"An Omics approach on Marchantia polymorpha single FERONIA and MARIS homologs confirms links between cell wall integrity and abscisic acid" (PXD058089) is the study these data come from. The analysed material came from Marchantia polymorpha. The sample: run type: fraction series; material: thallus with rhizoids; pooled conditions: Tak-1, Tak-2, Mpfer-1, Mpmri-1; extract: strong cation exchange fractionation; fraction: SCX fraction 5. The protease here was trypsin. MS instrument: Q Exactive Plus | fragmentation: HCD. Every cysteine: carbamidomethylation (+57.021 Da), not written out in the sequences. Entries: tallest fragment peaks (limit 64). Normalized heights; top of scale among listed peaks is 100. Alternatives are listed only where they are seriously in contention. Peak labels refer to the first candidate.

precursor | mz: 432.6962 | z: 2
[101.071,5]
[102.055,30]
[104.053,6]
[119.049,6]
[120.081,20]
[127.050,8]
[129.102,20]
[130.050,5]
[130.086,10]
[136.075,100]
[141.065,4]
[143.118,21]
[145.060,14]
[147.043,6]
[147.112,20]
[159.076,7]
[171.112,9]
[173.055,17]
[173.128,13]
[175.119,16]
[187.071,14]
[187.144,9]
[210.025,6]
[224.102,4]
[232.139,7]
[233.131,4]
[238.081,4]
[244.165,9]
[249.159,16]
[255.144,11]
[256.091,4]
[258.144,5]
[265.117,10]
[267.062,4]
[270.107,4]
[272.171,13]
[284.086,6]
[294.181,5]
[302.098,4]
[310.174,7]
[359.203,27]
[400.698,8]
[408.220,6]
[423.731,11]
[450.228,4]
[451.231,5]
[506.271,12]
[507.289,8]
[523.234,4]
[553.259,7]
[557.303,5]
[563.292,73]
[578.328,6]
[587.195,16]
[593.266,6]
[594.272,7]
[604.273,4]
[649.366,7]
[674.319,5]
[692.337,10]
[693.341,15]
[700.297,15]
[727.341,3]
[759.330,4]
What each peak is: y5 at 563.292, imm. E at 102.055, y3 at 359.203, imm. F at 120.081, b2 at 173.055, y1 at 175.119, a2 at 145.060, y2 at 272.171, y4 at 506.271, y2-NH3 at 255.144, y6 at 692.337, b3-H2O at 284.086, y6-H2O at 674.319, b3 at 302.098
Plausible peptides:
  DGEGFSPR, probability 0.99
Modified residues: none | Mass error: +0.6 ppm | Matched intensity: 34% | Backbone bonds with an ion: 6 of 7 | From protein: RRM domain-containing protein (AXG93_4225s1560, A0A176WTC8) | Order not fixed by the main ion series: D1-G2